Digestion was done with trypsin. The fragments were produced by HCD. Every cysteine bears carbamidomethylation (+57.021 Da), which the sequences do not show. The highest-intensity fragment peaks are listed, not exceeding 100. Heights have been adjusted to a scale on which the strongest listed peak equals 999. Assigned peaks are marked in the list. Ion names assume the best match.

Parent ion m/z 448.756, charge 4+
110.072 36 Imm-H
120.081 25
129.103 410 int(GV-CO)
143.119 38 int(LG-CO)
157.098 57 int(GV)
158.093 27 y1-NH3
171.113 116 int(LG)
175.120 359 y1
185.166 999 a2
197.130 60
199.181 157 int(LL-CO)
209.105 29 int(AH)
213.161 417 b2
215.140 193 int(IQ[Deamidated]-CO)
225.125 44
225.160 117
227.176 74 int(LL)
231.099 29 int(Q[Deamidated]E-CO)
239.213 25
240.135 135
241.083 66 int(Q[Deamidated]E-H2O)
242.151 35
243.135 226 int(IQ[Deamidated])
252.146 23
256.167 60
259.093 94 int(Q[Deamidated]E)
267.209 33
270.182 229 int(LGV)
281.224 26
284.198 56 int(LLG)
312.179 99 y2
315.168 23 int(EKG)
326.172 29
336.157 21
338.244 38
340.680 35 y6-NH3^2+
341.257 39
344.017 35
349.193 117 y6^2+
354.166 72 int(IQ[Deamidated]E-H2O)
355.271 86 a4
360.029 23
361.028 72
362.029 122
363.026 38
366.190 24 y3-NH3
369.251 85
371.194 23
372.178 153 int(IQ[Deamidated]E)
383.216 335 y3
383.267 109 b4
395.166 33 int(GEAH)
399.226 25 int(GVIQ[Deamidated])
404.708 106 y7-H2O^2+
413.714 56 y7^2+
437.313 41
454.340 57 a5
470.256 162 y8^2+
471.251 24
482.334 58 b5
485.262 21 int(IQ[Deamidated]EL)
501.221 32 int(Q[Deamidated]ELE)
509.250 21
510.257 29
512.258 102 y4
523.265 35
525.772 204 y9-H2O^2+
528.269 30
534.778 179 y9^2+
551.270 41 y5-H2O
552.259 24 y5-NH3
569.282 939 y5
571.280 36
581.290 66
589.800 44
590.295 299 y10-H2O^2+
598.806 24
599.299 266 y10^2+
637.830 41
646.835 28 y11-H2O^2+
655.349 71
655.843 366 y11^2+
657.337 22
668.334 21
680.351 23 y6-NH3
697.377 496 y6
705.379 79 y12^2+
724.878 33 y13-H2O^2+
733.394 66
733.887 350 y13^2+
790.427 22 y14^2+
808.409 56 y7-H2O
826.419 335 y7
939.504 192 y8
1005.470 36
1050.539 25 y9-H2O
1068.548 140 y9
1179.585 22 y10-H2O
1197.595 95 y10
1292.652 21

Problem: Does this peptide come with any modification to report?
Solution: Yes, list deamidation on Q7.

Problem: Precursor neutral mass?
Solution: (m/z − 1.00728) × 4 = 1790.995 Da.

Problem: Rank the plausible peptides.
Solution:
1. VLLGVIQ[Deamidated]ELEKGEAHR - 99%